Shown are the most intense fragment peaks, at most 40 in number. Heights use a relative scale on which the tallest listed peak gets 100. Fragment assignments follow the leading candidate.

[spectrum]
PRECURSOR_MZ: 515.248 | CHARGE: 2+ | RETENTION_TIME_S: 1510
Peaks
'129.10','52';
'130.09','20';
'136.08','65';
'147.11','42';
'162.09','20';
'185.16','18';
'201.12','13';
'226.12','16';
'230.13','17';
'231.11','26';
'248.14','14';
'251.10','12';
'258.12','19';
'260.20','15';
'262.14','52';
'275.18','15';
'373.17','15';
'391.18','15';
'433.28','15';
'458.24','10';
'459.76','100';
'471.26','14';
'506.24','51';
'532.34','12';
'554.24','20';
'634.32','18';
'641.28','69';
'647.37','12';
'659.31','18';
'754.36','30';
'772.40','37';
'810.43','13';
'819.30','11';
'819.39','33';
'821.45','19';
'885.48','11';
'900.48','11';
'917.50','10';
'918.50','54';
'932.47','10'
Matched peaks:
147.11 y1
262.14 y2
391.18 y3
554.24 y4
641.28 y5
754.36 y6
129.10 y1-H2O
130.09 y1-NH3
373.17 y3-H2O
258.12 b2-H2O
458.24 b4-H2O
248.14 a2
506.24 prec-H2O 2+
201.12 IS internal
251.10 SY internal
136.08 Imm-Y
Peptide call: QFISYEDK
Probability correct: 99%
Theoretical neutral mass: 1028.4815 Da
Explained intensity: 49%
Bond coverage: 6 of 7
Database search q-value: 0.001
Source protein: Chitinase ChiA (chiA, A5FB63)
Protein positions: 413-420
Species: Flavobacterium johnsoniae
Precursor neutral mass: 1028.481 Da

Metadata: The origin of the sample is Flavobacterium johnsoniae UW101. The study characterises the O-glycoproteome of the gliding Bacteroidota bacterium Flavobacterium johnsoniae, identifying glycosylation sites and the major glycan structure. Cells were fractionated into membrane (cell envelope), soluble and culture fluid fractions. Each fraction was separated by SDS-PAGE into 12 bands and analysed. Conditions of this sample: strain: UW101; extract: SDS-PAGE gel bands, trypsin digest. Protein digestion was performed with trypsin. Tandem mass spectra were obtained on Orbitrap Fusion Lumos.